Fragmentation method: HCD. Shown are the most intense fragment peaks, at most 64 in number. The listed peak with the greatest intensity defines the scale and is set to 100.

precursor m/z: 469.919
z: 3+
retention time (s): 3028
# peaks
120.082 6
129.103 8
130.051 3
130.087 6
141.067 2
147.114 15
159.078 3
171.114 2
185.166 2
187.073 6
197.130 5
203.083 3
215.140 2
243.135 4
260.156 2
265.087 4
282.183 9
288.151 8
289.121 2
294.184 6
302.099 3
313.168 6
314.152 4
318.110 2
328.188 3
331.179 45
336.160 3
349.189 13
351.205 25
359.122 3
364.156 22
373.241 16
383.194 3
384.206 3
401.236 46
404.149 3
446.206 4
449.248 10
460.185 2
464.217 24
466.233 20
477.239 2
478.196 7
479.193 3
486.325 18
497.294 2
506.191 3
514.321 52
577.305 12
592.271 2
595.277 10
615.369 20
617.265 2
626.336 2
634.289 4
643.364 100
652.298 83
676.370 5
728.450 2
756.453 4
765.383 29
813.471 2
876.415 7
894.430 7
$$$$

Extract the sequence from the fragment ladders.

The precursor ion (m/z 469.919, charge 3+) has a neutral mass of 1406.735 Da.

The y-ion series, read from the C-terminus, with a start of 19.018 (water plus a proton):
y1 147.114: +128.096 = K
y2 294.184: +147.070 = F
y3 351.205: +57.021 = G
y4 466.233: +115.028 = D
y5 595.277: +129.044 = E
y6 652.298: +57.021 = G
y7 765.383: +113.085 = L/I
y8 894.430: +129.047 = E
MH+ minus the last y ion: 513.31 = an unread stretch

b-ion series, N-terminus onward, starting at 1.007 (a proton):
b2 288.151: +287.144 = a mass that would fit M + R, or T + W
b3 401.236: +113.085 = L/I
b4 514.321: +113.085 = L/I
b5 643.364: +129.043 = E
b6 756.453: +113.089 = L/I
b7 813.471: +57.018 = G

Sequence with mass gaps: <gap 287.144>LLELGEDGFK. Any L could be I.

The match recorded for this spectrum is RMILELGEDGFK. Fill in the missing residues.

287.144 Da is RM, whose residues add up to 287.142.
Whole peptide: calculated 1406.723 Da, measured 1406.735.

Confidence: 99%
Ion assignments:
643.364 b5
652.298 y6
514.321 b4
401.236 b3
765.383 y7
351.205 y3
615.369 a5
466.233 y4
486.325 a4
373.241 a3
147.114 y1
595.277 y5
288.151 b2
129.103 y1-H2O
894.430 y8
876.415 y8-H2O
130.087 y1-NH3
187.073 GE internal
294.184 y2
120.082 Imm-F
634.289 y6-H2O
756.453 b6
243.135 LE internal
159.078 GE-CO internal
383.194 y7 2+
359.122 GEDG internal
384.206 b3-NH3
302.099 GED internal
728.450 a6
813.471 b7
626.336 b5-NH3
260.156 a2
215.140 LE-CO internal
497.294 b4-NH3
171.114 LG internal